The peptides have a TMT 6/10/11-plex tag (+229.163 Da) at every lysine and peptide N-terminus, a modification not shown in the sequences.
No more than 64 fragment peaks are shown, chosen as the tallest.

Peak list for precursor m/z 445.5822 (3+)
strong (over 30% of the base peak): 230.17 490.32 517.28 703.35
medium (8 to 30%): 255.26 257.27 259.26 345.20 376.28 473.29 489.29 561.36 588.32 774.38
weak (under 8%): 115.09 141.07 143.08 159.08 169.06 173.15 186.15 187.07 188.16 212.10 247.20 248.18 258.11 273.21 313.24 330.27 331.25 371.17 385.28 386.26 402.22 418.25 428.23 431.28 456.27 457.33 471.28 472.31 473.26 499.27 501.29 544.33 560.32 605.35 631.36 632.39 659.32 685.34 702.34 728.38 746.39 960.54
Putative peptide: DTAADAANK
Probability: 0.99
Modifications: only the fixed ones | Error: +0.3 ppm | Explained intensity: 77% | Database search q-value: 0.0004 | Protein match: Late embryogenesis abundant protein ECP63-like domain-containing protein (KIW84_062107, A0A9D5A5D8) | Precursor neutral mass: 1333.725 Da
Peak identities: {"376.28": "y1", "490.32": "y2", "561.36": "y3", "632.39": "y4", "345.20": "b1", "517.28": "b3", "588.32": "b4", "703.35": "b5", "774.38": "b6", "472.31": "y2-H2O", "473.29": "y2-NH3", "544.33": "y3-NH3", "428.23": "b2-H2O", "499.27": "b3-H2O", "685.34": "b5-H2O", "418.25": "a2", "489.29": "a3", "560.32": "a4", "746.39": "a6", "115.09": "int(AA-CO)", "143.08": "int(AA)", "159.08": "int(AD-CO)", "187.07": "int(AD)", "258.11": "int(AAD)", "230.17": "cleaved tag"}

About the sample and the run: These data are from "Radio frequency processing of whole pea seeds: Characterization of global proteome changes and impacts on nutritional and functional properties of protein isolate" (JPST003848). Biological source: Lathyrus oleraceus subsp. oleraceus. Experimental condition: material: seed protein isolate. The protease here was trypsin. Mass spectrometer used: Q Exactive.